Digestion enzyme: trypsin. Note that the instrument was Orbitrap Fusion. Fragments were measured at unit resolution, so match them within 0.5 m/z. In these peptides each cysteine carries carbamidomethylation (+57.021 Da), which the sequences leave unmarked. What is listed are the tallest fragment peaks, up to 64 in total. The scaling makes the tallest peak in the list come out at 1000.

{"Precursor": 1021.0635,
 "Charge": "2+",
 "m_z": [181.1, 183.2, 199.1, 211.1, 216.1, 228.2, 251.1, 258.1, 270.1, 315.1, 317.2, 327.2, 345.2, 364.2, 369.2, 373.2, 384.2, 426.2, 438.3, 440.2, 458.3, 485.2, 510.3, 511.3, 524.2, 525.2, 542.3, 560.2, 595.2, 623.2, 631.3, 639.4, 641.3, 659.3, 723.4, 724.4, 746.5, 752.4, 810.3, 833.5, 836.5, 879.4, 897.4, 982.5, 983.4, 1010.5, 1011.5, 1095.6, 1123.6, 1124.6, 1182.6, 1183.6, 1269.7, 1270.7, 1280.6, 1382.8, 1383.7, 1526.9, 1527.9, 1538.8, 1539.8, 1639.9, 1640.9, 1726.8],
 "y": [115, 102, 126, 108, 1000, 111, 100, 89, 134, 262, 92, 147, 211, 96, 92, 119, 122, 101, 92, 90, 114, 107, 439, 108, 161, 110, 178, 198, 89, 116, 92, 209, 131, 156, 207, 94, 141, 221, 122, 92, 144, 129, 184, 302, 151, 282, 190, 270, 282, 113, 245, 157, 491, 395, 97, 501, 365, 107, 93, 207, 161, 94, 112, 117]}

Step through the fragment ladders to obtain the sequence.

Precursor at m/z 1021.0635 and 2+, hence neutral mass 2040.112 Da.

In the y series, reading runs from the C-terminus and begins at water plus a proton (19.018):
y(n) 373.2: +354.2 = an open gap
y(n) 510.3: +137.1 = H
y(n) 639.4: +129.1 = E
y(n) 752.4: +113.0 = L/I
y(n) 982.5: +230.1 = a mass that would fit D + D, or E + T, or M + V
y(n) 1095.6: +113.1 = L/I
y(n) 1182.6: +87.0 = S
y(n) 1269.7: +87.1 = S
y(n) 1382.8: +113.1 = L/I
y(n) 1538.8: +156.0 = a mass that would fit R, or G + V
y(n) 1639.9: +101.1 = T
y(n) 1726.8: +86.9 = S
Taking the last y ion from MH+ leaves 314.3 = a mass that would fit K/Q + W

The b ions, taken from the N-terminus, build up from a proton (1.007):
b2 216.1: +215.1 = a mass that would fit K/Q + S, or N + T
b3 315.1: +99.0 = V
b(n) 560.2: +245.1 = a mass that would fit M + N
b(n) 659.3: +99.1 = V

Joining the ladders at b 560.2 and y 1538.8: 56.9 = G

Result: {215.1}VSTGVLSSL{230.1}LEH{354.2}, incomplete where a mass is shown. L = Leu or Ile.

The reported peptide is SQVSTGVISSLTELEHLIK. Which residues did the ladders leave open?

SQ accounts for the 215.1 gap (calc. 215.091).
TE accounts for the 230.1 gap (calc. 230.090).
LIK accounts for the 354.2 gap (calc. 354.263).
Total: 2040.110 Da calculated, 2040.112 Da from the precursor.

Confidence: 0.99
Ion assignments: 373.2 -> y3 +LIK, 510.3 -> y4 +H, 639.4 -> y5 +E, 752.4 -> y6 +L, 982.5 -> y8 +TE, 1095.6 -> y9 +L, 1182.6 -> y10 +S, 1269.7 -> y11 +S, 1382.8 -> y12 +I, 1538.8 -> y14 +GV, 1639.9 -> y15 +T, 1726.8 -> y16 +S, 216.1 -> b2 +SQ, 315.1 -> b3 +V, 560.2 -> b6 +STG, 659.3 -> b7 +V, 199.1 -> b2-17, 384.2 -> b4-18, 485.2 -> b5-18, 542.3 -> b6-18, 641.3 -> b7-18, 631.3 -> a7, 511.3 -> y4 isotope, 983.4 -> y8 isotope, 1183.6 -> y10 isotope, 1270.7 -> y11 isotope, 1383.7 -> y12 isotope, 1539.8 -> y14 isotope